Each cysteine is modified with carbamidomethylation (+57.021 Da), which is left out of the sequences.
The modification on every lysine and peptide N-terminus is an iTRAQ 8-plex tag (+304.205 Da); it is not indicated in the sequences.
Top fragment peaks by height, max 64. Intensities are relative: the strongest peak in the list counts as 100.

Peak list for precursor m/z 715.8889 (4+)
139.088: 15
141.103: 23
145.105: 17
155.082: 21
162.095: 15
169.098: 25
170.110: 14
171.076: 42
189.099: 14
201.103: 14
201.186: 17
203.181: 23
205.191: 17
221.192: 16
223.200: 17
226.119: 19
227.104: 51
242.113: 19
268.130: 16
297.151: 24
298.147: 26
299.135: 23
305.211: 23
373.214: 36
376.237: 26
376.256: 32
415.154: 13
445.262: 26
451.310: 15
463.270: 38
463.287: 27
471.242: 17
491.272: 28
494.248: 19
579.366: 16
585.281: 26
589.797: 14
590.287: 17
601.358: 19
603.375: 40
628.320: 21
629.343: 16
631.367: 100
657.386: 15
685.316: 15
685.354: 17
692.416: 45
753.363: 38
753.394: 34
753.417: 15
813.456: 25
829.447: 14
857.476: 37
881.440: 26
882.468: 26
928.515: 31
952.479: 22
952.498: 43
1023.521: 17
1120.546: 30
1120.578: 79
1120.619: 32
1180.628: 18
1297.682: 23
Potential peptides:
1. ASPAPEAPGPEKPAAGAPAPDTPR (prob. 90%)
Modified residues: only the fixed ones; Share of listed intensity explained: 32%; Cleavages seen: 11 of 23; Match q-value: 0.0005; Source protein: EGF-like domain-containing protein (SCARF2, A0ABI8A530); Species: Felis catus; Precursor neutral mass: 2859.526 Da; Residues whose order the peaks leave open: P3-A4, P5-E6, P8-K12, G16-A17, P18-D21, T22-R24
Explained peaks: 226.12 = internal APG, 305.21 = cleaved tag, 373.21 = y3, 376.26 = b1, 463.29 = b2, 603.38 = a4, 631.37 = b4, 753.39 = y7, 857.48 = b6, 881.44 = y9, 928.52 = b7, 952.48 = y10, 1023.52 = y11, 1120.58 = y12

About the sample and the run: Organism: Felis catus. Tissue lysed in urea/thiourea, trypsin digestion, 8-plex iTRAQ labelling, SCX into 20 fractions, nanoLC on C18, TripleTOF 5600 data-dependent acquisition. Conditions of this sample: time: 7 days post-infection. Protein cleavage by trypsin. Instrument used: TripleTOF 5600.